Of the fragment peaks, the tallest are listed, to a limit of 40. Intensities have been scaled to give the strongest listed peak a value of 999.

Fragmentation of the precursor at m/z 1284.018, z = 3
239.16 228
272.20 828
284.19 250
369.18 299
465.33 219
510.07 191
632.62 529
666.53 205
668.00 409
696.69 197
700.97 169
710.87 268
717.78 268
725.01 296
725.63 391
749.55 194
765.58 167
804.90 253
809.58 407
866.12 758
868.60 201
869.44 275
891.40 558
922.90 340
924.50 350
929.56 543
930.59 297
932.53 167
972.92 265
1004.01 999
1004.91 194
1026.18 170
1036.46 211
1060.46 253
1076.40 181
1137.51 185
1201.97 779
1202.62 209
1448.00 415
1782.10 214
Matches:
1) VRPQNTLPTANAALPADIPGAPADPLASTVPQM[+15.9949]TAIPR at M+1, 0.85
Monoisotopic mass: 3848.0255 Da
Share of listed intensity explained: 62%
Bond coverage: 12 of 37
Order taken from the database: V1-T6, P8-A12, P15-D17, P19-A21, P22-D24, L26-V30, P31-I36, P37-R38
Fragment assignments:
239.16 228 b2-NH3
272.20 828 y2
284.19 250 unknown
369.18 299 unknown
465.33 219 y8²⁺
510.07 191 unknown
632.62 529 b12²⁺
666.53 205 unknown
668.00 409 b13²⁺
696.69 197 b6
700.97 169 y13²⁺
710.87 268 unknown
717.78 268 unknown
725.01 296 unknown
725.63 391 unknown
749.55 194 y14²⁺
765.58 167 unknown
804.90 253 unknown
809.58 407 b7
866.12 758 b17²⁺
868.60 201 unknown
869.44 275 unknown
891.40 558 y17²⁺
922.90 340 b18²⁺
924.50 350 unknown
929.56 543 y8
930.59 297 y8 M+1
932.53 167 unknown
972.92 265 unknown
1004.01 999 y20²⁺
1004.91 194 unknown
1026.18 170 b21-H2O²⁺
1036.46 211 unknown
1060.46 253 y21²⁺
1076.40 181 unknown
1137.51 185 unknown
1201.97 779 y24²⁺
1202.62 209 unknown
1448.00 415 b14
1782.10 214 unknown

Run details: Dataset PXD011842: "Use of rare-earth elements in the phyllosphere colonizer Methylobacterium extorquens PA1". The sample is from Methylorubrum extorquens PA1. The sample: strain: PA1; material: bacterial cells. Digest: trypsin. Fragment spectra were generated by HCD and measured on Orbitrap Fusion. Expect fragment mass errors of up to 0.5 m/z.